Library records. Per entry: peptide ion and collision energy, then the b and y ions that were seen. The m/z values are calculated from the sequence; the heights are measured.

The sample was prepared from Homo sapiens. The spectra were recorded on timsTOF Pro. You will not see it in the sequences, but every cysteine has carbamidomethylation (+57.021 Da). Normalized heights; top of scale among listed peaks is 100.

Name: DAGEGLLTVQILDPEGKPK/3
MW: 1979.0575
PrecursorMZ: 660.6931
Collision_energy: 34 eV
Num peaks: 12
244.166 64 y2+
328.192 56 y6++
429.282 95 y4+
612.353 5 y11++
655.377 100 y6+
719.419 92 y13++
770.404 48 y7+
856.441 46 b9+
868.993 74 y16++
883.488 38 y8+
1124.631 22 y10+
1324.747 13 y12+

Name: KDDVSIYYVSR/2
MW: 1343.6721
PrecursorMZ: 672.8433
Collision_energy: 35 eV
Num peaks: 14
244.129 35 b2+
359.156 30 b3+
458.225 49 b4+
524.283 17 y4+
545.257 9 b5+
658.341 16 b6+
687.346 100 y5+
800.430 42 y6+
821.404 23 b7+
887.462 55 y7+
984.467 22 b8+
986.531 25 y8+
1101.557 57 y9+
1216.584 20 y10+

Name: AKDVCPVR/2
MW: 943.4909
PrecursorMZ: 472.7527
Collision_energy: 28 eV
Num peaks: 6
371.240 41 y3+
531.271 26 y4+
630.339 43 y5+
745.366 100 y6+
770.387 25 b7+
873.461 19 y7+

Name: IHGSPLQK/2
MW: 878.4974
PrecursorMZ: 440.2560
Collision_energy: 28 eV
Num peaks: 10
275.171 37 y2+
308.172 89 b3+
388.255 39 y3+
395.204 37 b4+
485.308 27 y4+
492.257 42 b5+
605.341 70 b6+
629.362 100 y6+
733.399 33 b7+
766.421 88 y7+